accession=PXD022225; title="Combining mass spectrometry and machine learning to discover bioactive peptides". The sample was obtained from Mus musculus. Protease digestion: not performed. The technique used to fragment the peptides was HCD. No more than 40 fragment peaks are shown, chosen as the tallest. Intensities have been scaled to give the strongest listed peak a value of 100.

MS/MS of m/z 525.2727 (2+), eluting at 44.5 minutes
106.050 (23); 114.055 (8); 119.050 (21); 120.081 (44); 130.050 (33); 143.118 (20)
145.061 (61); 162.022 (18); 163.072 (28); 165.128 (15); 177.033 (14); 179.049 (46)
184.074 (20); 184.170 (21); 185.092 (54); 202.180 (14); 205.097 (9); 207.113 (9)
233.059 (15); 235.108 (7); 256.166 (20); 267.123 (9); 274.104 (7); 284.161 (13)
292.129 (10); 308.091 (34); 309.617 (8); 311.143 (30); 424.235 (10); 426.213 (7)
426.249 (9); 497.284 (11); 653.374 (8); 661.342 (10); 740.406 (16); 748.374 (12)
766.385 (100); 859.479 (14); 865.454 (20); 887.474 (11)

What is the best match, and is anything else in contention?
[+42.0106]-AAVGRVGSFGS
Probability: 99%

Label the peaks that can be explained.
766.39 = y8 | 145.06 = y2-H2O | 185.09 = b2 | 120.08 = F immonium | 163.07 = y2 | 106.05 = y1 | 256.17 = a3 | 865.45 = y9 | 740.41 = b8 | 859.48 = a9 | 284.16 = b3 | 748.37 = y8-H2O | 497.28 = b5 | 887.47 = b9 | 292.13 = y3-H2O | 207.11 = int(SF-CO) | 205.10 = int(FG) | 653.37 = b7 | 114.06 = b1 | 235.11 = int(SF)

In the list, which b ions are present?
b1, b2, b3, b5, b7, b8 and b9.

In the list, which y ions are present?
y1, y2, y8 and y9.

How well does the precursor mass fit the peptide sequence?
Using the theoretical m/z of 525.2724, one obtains an error of +0.7 ppm.

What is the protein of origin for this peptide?
Cytoplasmic dynein 1 light intermediate chain 1 (Dync1li1, Q8R1Q8), residues 2 to 12.